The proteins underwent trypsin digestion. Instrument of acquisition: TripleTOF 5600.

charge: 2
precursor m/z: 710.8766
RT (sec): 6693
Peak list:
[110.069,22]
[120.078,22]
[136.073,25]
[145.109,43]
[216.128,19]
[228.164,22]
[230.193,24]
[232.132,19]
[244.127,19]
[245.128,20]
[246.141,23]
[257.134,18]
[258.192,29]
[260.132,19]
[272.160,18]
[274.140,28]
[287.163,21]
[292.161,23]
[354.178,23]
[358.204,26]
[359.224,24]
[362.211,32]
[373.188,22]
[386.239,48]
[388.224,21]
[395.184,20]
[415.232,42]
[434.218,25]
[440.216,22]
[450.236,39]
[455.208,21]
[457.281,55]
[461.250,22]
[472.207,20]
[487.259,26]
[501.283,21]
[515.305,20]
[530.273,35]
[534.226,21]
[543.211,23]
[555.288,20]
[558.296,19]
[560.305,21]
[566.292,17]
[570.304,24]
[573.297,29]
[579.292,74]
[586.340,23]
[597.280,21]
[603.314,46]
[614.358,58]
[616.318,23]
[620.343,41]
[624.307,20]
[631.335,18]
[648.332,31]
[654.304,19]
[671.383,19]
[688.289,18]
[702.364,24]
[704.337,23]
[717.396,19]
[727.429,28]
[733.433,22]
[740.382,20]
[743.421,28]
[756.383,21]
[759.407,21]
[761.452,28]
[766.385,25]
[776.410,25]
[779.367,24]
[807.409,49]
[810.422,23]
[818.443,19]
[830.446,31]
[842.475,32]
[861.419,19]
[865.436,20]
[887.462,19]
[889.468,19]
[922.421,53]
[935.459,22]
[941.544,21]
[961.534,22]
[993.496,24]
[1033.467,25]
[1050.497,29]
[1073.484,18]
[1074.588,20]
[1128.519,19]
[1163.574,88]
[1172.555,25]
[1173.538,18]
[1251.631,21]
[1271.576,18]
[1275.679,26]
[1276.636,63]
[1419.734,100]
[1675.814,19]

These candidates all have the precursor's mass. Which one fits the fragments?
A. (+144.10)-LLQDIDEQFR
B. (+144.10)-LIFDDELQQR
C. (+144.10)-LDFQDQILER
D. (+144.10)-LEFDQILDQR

A; (+144.10)-LLQDIDEQFR.

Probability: 99%
Annotated peaks: 120.078 immonium F, 145.109 tag ion, 258.192 b(1)+, 579.292 y(4)+, 614.358 b(4)+, 702.364 p-NH3++, 807.409 y(6)+, 842.475 b(6)+, 922.421 y(7)+, 1033.467 y(8)-NH3+, 1050.497 y(8)+, 1163.574 y(9)+